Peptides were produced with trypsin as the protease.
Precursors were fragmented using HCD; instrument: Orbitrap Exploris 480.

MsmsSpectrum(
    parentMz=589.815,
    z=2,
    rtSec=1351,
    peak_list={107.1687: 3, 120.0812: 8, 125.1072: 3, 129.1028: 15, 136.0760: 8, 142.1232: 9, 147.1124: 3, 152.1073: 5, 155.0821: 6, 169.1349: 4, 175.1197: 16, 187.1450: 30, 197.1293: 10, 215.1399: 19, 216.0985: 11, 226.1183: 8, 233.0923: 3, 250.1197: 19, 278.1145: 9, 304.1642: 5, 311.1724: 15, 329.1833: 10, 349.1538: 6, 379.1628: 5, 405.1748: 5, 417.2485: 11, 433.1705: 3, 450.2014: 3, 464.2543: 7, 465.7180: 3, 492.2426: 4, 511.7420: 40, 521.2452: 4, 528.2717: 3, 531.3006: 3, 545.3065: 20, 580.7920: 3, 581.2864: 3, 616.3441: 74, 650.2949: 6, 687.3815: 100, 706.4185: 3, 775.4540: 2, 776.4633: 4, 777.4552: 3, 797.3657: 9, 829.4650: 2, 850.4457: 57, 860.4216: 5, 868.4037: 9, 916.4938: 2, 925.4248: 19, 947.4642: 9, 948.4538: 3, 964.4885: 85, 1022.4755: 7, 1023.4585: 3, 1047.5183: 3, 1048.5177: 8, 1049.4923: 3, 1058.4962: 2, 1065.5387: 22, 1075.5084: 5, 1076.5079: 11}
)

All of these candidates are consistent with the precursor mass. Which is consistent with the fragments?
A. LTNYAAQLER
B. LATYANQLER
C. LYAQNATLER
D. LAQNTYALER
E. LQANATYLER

Option A.

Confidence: 0.99
Peak identities: 175.1197: y_1 +R, 304.1642: y_2 +E, 417.2485: y_3 +L, 545.3065: y_4 +Q, 616.3441: y_5 +A, 687.3815: y_6 +A, 850.4457: y_7 +Y, 964.4885: y_8 +N, 1065.5387: y_9 +T, 215.1399: b_2 +LT, 329.1833: b_3 +N, 492.2426: b_4 +Y, 947.4642: y_8-NH3, 1047.5183: y_9-H2O, 1048.5177: y_9-NH3, 197.1293: b_2-H2O, 311.1724: b_3-H2O, 187.1450: a_2, 464.2543: a_4, 216.0985: int. TN, 250.1197: int. NY-CO, 278.1145: int. NY, 349.1538: int. NYA, 379.1628: int. TNY, 450.2014: int. TNYA, 136.0760: imm(Y)
Likely co-fragmented peptide: GVPGAFEQSMR, 2+, precursor 589.79. Ions: 650.2949: y_5, 797.3657: y_6, 868.4037: y_7, 925.4248: y_8, 1022.4755: y_9